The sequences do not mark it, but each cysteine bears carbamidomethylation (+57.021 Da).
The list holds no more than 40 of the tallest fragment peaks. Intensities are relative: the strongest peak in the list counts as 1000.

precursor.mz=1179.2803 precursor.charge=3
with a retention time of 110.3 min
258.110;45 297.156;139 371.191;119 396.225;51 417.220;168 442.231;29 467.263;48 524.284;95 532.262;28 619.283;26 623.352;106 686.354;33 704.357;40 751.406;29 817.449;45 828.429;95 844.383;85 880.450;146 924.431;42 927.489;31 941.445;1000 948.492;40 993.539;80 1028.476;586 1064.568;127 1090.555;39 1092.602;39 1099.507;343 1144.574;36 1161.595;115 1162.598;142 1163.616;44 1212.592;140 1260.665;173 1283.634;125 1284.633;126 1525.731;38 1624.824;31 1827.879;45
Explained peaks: 417.22 = y4, 619.28 = y6, 844.38 = y8, 941.45 = y9, 1028.48 = y10, 1099.51 = y11, 1212.59 = y12, 1283.63 = y13, 1525.73 = y15, 704.36 = b7, 817.45 = b8, 948.49 = b9, 1161.60 = b11, 1260.67 = b12, 258.11 = y5-17(2+), 924.43 = y9-17, 686.35 = b7-18, 1144.57 = b11-17, 297.16 = PAQ internal, 371.19 = QEI internal, 396.23 = VPAQ internal, 442.23 = QEIA internal, 467.26 = PAQVA internal, 524.28 = PAQVAG internal, 1162.60 = b11 M+1, 1284.63 = y13 M+1
Top candidate: AVYPSSVIMNVVPAQVAGVQEIALASPPQSDQGGR (high, 90%)
Mods: none | Molecular formula: C154H251N43O50S

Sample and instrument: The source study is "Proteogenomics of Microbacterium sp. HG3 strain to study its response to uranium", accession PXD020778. The sample was prepared from Microbacterium sp. enzyme=trypsin. The instrument in this experiment was Q Exactive HF.